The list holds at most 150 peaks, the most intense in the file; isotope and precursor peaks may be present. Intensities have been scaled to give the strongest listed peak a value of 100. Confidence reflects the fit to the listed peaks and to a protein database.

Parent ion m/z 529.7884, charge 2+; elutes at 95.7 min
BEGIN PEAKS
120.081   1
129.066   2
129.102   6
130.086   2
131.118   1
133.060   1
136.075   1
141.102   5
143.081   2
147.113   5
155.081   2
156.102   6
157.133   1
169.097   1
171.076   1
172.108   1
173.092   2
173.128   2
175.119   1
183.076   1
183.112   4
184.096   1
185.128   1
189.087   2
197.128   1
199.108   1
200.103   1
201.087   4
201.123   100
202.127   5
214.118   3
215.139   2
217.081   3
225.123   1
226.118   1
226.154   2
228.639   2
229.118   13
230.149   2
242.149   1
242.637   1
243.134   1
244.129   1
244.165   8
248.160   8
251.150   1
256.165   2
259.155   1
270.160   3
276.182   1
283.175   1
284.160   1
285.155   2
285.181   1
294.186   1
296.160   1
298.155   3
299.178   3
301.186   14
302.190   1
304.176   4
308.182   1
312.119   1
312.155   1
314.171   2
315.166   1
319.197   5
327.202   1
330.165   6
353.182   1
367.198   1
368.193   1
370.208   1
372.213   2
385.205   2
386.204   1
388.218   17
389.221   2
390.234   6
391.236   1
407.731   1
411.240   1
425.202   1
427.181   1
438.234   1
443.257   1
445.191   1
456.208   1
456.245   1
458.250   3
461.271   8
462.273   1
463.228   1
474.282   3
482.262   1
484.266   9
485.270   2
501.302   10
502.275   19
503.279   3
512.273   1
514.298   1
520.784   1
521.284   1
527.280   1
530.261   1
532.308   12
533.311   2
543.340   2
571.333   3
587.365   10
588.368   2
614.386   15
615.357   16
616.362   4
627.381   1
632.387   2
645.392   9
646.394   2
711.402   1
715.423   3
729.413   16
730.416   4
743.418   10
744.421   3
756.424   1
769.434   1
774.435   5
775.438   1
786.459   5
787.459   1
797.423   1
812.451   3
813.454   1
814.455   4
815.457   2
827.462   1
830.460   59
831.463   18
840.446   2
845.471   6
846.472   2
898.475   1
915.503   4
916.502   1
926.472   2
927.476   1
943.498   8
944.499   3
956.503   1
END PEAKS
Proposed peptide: DITDLLSGPK
P(correct): 0.99
Mods: none
Calculated mass: 1057.5655 Da
Share of listed intensity explained: 52%
Backbone bonds with an ion: 8 of 9
Matched peaks:
201.12,a2+
830.46,y8+
831.46,y8+ isotope
388.22,y4+
729.41,y7+
614.39,y6+
301.19,y3+
229.12,b2+
501.30,y5+
244.17,y2+
129.10,y1-H2O+
330.17,b3+
202.13,a2+ isotope
147.11,y1+
730.42,y7+ isotope
812.45,y8-H2O+
217.08,int(TD)
155.08,int(GP)
215.14,int(IT)
226.15,y2-H2O+
189.09,int(TD-CO)
130.09,y1-NH3+
389.22,y4+ isotope
284.16,y3-NH3+
445.19,b4+
242.15,y5-H2O++
370.21,y4-H2O+
302.19,y3+ isotope
312.16,b3-H2O+
520.78,prec-H2O++
197.13,int(IT-H2O)
427.18,b4-H2O+
283.18,y3-H2O+
711.40,y7-H2O+
813.45,y8-H2O+ isotope
521.28,prec-H2O++ isotope
Another precursor seems to contribute: RFPTLQAELAAAATK, 3+, precursor 529.97. Ions: y2+ 248.16, b2+ 304.18, y3+ 319.20, y4+ 390.23, y5+ 461.27, b4+ 502.28, y6+ 532.31, b5+ 615.36, y7+ 645.39, b6+ 743.42, y8+ 774.44, b7+ 814.46, y9+ 845.47, b8+ 943.50

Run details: The sample was taken from Marchantia polymorpha. Enzyme used for proteolysis: trypsin. Instrument: Orbitrap Exploris 480, HCD.